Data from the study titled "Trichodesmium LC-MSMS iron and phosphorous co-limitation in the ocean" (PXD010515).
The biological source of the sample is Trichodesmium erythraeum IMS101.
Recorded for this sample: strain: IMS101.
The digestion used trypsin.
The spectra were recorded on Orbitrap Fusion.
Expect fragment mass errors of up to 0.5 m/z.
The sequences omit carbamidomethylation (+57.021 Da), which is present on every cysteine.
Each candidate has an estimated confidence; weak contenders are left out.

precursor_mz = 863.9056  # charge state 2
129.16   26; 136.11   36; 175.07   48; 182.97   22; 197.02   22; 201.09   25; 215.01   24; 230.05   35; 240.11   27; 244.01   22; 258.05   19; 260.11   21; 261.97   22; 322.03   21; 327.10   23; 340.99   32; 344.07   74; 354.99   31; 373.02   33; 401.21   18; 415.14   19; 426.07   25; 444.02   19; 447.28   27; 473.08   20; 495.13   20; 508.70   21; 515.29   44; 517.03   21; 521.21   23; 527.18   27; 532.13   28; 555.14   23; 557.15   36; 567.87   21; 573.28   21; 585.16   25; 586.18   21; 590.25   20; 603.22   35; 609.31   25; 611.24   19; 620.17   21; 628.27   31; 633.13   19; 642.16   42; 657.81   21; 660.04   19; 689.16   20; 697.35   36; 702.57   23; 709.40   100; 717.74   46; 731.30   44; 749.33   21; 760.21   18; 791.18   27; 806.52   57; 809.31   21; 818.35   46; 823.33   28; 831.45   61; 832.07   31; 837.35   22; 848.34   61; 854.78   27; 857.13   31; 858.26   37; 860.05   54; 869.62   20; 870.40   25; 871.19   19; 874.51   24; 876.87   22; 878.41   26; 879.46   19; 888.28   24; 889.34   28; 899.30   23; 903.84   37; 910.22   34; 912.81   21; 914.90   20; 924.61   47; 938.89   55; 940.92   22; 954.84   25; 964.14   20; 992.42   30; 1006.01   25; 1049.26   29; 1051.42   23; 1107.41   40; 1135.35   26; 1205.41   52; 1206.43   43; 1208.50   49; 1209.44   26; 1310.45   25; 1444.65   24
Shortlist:
1. QENFTDNFTDNLIR [0.99]
Elemental formula: C74H111N21O27
Theoretical neutral mass: 1725.7958 Da
Precursor error: +0.5 ppm
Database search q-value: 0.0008
Taxon: Trichodesmium erythraeum
Peaks accounted for:
175.07 → y1+ +R
401.21 → y3+ +LI
515.29 → y4+ +N
731.30 → y6+ +TD
878.41 → y7+ +F
992.42 → y8+ +N
1107.41 → y9+ +D
1208.50 → y10+ +T
258.05 → b2+ +QE
620.17 → b5+ +NFT
240.11 → b2-H2O+
354.99 → b3-NH3+
603.22 → b5-NH3+
230.05 → a2+
344.07 → a3+
854.78 → p-H2O++
879.46 → y7+ iso1
1209.44 → y10+ iso1